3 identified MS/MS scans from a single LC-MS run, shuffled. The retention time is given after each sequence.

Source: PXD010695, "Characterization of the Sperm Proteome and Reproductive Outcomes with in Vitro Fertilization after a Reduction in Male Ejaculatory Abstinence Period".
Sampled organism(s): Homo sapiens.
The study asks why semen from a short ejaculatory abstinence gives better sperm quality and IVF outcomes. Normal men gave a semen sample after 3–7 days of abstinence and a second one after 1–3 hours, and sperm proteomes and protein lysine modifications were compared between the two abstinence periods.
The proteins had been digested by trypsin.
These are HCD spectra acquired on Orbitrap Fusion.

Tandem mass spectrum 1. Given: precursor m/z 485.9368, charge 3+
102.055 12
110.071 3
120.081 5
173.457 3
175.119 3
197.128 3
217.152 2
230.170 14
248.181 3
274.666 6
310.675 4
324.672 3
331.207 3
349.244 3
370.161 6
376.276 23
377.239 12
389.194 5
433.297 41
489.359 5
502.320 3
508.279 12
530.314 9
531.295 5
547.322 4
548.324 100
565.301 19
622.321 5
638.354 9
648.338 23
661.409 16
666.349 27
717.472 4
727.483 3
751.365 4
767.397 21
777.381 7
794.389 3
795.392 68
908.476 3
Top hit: [TMT6plex]-FMGTELN[Deamidated]GK[TMT6plex] [0.99]
What each peak is:
mz,ion
102.055,imm E
120.081,imm F
217.152,y2^2
230.170,cleaved tag
274.666,y3^2
331.207,y4^2
349.244,a1
376.276,y1
377.239,b1
433.297,y2
508.279,b2
530.314,y3-H2O
531.295,y3-NH3
548.324,y3
565.301,b3
638.354,a4
648.338,b4-H2O
661.409,y4
666.349,b4
767.397,a5
777.381,b5-H2O
795.392,b5
908.476,b6
Elution time: 25.6 minutes

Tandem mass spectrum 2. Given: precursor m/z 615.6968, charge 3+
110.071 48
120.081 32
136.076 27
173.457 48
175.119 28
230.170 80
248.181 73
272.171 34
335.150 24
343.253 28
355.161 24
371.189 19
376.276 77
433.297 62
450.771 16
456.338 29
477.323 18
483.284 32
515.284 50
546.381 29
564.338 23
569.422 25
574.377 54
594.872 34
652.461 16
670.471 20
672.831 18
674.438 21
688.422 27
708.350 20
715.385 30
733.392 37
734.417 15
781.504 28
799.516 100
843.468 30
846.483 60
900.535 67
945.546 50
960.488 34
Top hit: [TMT6plex]-N[Deamidated]STVTLVPEQIGK[TMT6plex] [0.95]
What each peak is:
mz,ion
230.170,cleaved tag
355.161,int. PEQ
371.189,int. EQI
376.276,y1
433.297,y2
450.771,y6^2
546.381,y3
674.438,y4
715.385,b5-H2O
733.392,b5
846.483,b6
900.535,y6
945.546,b7
Elution time: 25.9 minutes

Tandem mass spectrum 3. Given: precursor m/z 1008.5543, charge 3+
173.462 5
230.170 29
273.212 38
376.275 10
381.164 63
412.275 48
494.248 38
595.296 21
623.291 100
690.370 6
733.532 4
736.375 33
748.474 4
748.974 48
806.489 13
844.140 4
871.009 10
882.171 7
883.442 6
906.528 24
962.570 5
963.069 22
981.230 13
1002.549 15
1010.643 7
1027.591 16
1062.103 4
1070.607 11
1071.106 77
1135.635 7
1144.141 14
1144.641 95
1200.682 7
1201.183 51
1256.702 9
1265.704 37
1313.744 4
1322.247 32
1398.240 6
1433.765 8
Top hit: [TMT6plex]-C[Trioxidation]LELFSELAEDK[TMT6plex]ENYK[TMT6plex]K[TMT6plex] [0.90]
What each peak is:
mz,ion
230.170,cleaved tag
376.275,y1
381.164,b1
494.248,b2
595.296,a3
623.291,b3
733.532,y2
736.375,b4
748.974,y6^2
806.489,y7^2
844.140,y15^3
871.009,y8^2
883.442,b5
906.528,y9^2
963.069,y10^2
1002.549,p-H2O^3
1010.643,y4
1027.591,y11^2
1062.103,y12-H2O^2
1071.106,y12^2
1135.635,y13-H2O^2
1144.641,y13^2
1201.183,y14^2
1256.702,y15-H2O^2
1265.704,y15^2
1313.744,y16-NH3^2
1322.247,y16^2
Elution time: 32.9 minutes